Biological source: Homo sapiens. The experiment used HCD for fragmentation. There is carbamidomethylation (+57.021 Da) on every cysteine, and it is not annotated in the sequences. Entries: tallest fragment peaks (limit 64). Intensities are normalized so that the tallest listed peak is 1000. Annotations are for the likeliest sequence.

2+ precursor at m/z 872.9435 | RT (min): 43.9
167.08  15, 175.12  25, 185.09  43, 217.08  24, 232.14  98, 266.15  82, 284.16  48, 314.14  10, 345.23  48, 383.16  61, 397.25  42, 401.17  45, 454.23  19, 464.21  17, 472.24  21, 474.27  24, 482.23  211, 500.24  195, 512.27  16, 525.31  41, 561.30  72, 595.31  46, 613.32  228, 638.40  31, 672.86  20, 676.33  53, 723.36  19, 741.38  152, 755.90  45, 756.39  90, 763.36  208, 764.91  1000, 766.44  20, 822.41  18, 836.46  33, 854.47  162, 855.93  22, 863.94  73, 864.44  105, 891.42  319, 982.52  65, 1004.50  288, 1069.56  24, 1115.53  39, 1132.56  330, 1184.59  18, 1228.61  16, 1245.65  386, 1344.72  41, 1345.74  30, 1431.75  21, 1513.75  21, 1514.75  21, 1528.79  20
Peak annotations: {"y(1) +R": 175.12, "y(2) +G": 232.14, "y(3) +L": 345.23, "y(4) +E": 474.27, "y(5) +S": 561.30, "y(6) +D": 676.33, "y(7) +S": 763.36, "y(8) +Q": 891.42, "y(9) +L": 1004.50, "y(10) +Q": 1132.56, "y(11) +L": 1245.65, "y(12) +V": 1344.72, "y(12)^2": 672.86, "y(13) +S": 1431.75, "y(14) +P": 1528.79, "y(14)^2": 764.91, "y(15)^2 +D": 822.41, "b(2) +TD": 217.08, "b(3) +P": 314.14, "b(4) +S": 401.17, "b(5) +V": 500.24, "b(6) +L": 613.32, "b(7) +Q": 741.38, "b(8) +L": 854.47, "b(9) +Q": 982.52, "b(10) +S": 1069.56, "b(11) +D": 1184.59, "b(14) +SEL": 1513.75, "y(10)-NH3": 1115.53, "y(11)-NH3": 1228.61, "y(14)-H2O^2": 755.90, "y(14)-NH3^2": 756.39, "b(4)-H2O": 383.16, "b(5)-H2O": 482.23, "b(6)-H2O": 595.31, "b(7)-H2O": 723.36, "b(8)-H2O": 836.46, "a(5)": 472.24, "precursor-H2O^2": 863.94, "precursor-NH3^2": 864.44, "internal-PS-H2O": 167.08, "internal-PS": 185.09, "internal-PSV-H2O": 266.15, "internal-PSV": 284.16, "internal-PSVL": 397.25, "internal-PSVLQ": 525.31, "b(14) iso1": 1514.75}
Possible peptides:
#1 TDPSVLQLQSDSELGR	99%
Modified residues: none
Intensity explained: 97%
Bonds covered: 15 of 15
Measured neutral mass: 1743.872 Da